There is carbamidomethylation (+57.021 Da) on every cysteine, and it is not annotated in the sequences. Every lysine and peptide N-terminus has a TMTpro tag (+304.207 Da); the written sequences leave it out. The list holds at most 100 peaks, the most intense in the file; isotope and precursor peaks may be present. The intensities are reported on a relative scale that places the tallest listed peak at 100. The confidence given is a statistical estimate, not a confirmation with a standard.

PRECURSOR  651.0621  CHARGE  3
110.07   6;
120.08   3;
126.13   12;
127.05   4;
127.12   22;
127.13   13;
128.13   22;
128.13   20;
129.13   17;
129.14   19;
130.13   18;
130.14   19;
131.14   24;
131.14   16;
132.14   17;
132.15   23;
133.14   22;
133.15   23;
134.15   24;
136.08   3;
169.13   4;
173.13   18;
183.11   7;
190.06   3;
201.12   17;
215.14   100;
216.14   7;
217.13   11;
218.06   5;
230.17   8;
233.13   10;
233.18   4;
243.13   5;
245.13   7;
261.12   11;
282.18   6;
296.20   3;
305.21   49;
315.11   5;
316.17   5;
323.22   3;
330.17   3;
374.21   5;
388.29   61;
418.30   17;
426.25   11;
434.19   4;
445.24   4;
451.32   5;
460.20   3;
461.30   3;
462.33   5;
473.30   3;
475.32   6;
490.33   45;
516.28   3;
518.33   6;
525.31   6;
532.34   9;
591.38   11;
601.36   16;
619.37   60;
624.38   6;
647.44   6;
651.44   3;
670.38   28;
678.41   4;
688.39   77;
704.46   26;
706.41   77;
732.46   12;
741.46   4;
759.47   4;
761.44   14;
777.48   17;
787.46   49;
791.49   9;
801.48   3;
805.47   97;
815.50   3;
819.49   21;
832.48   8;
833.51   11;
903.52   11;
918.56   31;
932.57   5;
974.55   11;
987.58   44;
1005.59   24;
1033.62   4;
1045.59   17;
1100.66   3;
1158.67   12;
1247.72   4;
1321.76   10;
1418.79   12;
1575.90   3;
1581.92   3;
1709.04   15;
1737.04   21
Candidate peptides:
1. LGGSSVISLEGKPV | 99%
PTMs: only the fixed ones
Elemental formula: C75[13C]14H153N17[15N]4O26
Calculated mass: 1950.1647 Da
Error: -0.1 ppm
Share of listed intensity explained: 75%
Cleavages seen: 12 of 13
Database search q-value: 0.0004
Protein: Cofilin-2-like (LOC103062012, A0A9F2R965)
Location: 136-149
Species: Python bivittatus
Fragment matches: 215.14 y2, 805.47 b6, 706.41 b5, 688.39 b5-H2O, 619.37 b4, 305.21 whole tag, 787.46 b6-H2O, 490.33 internal GK, 987.58 b8-H2O, 918.56 b7, 704.46 y4, 134.15 tag reporter, 131.14 tag reporter, 1005.59 b8, 132.15 tag reporter, 133.15 tag reporter, 128.13 tag reporter, 127.12 tag reporter, 133.14 tag reporter, 1737.04 b12, 128.13 tag reporter, 130.14 tag reporter, 129.14 tag reporter, 173.13 internal IS-CO, 130.13 tag reporter, 777.48 a6, 132.14 tag reporter, 129.13 tag reporter, 418.30 b1, 201.12 internal IS, 601.36 b4-H2O, 131.14 tag reporter, 1709.04 a12, 127.13 tag reporter, 126.13 tag reporter, 732.46 internal LEGK, 591.38 a4, 833.51 y5, 532.34 b3, 183.11 internal IS-H2O, 216.14 y2 M+1, 475.32 b2, 647.44 y3, 462.33 internal GK-CO, 243.13 internal LE, 1247.72 b10, 678.41 a5, 1033.62 y7, 815.50 y5-H2O, 1100.66 b9-H2O, 330.17 internal SLE

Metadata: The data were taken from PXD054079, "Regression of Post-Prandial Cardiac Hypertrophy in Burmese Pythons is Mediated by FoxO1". The sample was taken from Python bivittatus. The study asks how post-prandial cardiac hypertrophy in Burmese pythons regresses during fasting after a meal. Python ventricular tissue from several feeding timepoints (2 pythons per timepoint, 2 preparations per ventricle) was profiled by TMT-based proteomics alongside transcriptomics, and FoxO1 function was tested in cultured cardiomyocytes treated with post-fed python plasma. Recorded for this sample: material: heart ventricle tissue; mixed: pooled feeding timepoints (TMT multiplex). Protease: trypsin. Data were collected on Q Exactive HF-X. Note that fragments of known charge are reported as if singly charged.